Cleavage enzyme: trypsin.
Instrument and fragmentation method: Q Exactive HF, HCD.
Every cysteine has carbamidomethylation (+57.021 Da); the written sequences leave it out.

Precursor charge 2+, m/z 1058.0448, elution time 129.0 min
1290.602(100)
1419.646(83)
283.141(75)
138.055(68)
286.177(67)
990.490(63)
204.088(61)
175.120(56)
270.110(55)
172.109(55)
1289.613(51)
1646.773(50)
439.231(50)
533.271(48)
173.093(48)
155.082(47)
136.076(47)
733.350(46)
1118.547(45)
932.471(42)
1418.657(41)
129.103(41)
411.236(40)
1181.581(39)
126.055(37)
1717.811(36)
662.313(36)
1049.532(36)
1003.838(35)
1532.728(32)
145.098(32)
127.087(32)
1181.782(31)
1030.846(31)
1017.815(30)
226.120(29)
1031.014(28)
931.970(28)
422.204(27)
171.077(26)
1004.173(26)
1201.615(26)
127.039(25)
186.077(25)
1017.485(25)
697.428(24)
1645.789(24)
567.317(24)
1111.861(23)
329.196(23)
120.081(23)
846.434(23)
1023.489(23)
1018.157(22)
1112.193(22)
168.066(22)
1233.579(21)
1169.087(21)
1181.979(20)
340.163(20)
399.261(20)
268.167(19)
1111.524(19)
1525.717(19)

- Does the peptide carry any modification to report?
  None to report.

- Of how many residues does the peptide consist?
  The peptide is 20 residues long.

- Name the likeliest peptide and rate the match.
  TALLANLEGNQGSLAETQER
Estimated probability: 99%

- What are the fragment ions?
  145.098 a2, 155.082 b2-H2O, 173.093 b2, 175.120 y1, 268.167 b3-H2O, 286.177 b3, 399.261 b4, 533.271 y4, 567.317 b6-NH3, 662.313 y5, 697.428 b7, 733.350 y6, 846.434 y7, 990.490 y9, 1049.532 precursor-NH3++, 1118.547 y10, 1289.613 y12, 1418.657 y13, 1645.789 y15

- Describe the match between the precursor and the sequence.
  Theoretical m/z 1058.0375; mass error +6.9 ppm.

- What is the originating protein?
  Myosin heavy chain, muscle (A0A8R2LWZ0), residues 890 to 909 (other genes whose proteins hold it: 27).

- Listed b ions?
  b2, b3, b4 and b7.

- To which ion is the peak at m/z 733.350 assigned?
  What appears at m/z 733.350 is y6, namely the last 6 residues (AETQER), charge 1+.